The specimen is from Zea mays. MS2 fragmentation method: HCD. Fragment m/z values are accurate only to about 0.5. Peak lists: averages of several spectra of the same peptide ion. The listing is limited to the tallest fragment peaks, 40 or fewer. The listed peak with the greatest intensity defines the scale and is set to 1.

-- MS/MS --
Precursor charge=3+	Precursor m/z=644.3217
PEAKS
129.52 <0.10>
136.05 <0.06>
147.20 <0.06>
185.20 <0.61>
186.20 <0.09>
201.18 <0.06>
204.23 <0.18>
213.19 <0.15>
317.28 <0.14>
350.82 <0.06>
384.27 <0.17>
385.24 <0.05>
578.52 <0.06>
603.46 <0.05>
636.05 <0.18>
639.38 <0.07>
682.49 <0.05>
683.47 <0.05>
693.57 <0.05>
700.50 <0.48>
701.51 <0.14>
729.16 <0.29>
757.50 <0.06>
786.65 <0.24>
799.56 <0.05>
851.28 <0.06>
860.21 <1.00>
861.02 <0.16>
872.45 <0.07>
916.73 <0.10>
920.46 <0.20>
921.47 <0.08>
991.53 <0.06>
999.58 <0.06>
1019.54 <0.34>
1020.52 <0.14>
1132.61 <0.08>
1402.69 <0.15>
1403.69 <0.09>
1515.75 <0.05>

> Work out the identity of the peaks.
ion	m/z
y1 +K	147.20
y2 +G	204.23
y3 +L	317.28
y6 +GND	603.46
y7 +P	700.50
y7(2+)	350.82
y8 +V	799.56
y10 +AE	999.58
y11(2+) +R	578.52
y12(2+) +D	636.05
y14(2+) +AD	729.16
y15(2+) +D	786.65
y16(2+) +F	860.21
y17(2+) +I	916.73
b2 +VI	213.19
b10	1132.61
y7-H2O	682.49
y7-NH3	683.47
a2	185.20
y7 iso1	701.51

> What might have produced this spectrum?
VIFDADDRAEVPGNDLGK
Match confidence: 99%

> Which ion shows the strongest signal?
The ion y16(2+) gives the peak at m/z 860.21; it corresponds to the last 16 residues (FDADDRAEVPGNDLGK), charge 2+.

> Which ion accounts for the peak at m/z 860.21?
At m/z 860.21: y16(2+), corresponding to the last 16 residues (FDADDRAEVPGNDLGK), charge 2+.

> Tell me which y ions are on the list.
y1, y2, y3, y6, y7, y8, y10, y11, y12, y14, y15, y16 and y17.

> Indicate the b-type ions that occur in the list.
b2 and b10.